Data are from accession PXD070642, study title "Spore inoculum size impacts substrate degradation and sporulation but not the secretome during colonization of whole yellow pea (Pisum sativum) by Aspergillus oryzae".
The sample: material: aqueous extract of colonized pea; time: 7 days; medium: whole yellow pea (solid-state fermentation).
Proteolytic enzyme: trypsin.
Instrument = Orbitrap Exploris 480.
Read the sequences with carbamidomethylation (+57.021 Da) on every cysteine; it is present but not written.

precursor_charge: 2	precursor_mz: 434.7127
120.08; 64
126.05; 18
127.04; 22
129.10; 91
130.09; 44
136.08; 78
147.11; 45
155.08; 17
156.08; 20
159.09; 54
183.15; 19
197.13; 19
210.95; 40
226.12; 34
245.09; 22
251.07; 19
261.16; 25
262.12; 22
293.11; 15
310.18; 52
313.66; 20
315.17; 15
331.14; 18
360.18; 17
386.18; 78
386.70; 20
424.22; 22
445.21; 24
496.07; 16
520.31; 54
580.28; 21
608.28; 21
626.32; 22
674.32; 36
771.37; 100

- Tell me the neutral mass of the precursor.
  Taking the proton mass 1.00728 off the m/z and then multiplying by 2 gives 867.411 Da.

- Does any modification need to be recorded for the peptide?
  The answer is no.

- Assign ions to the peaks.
  129.10 → y1-H2O+
130.09 → y1-NH3+
136.08 → immonium Y
147.11 → y1+
261.16 → y2+
386.18 → y6++
424.22 → y3+
445.21 → b4+
580.28 → a5+
608.28 → b5+
674.32 → y5+
771.37 → y6+

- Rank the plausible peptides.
    PPSYYNK: near certain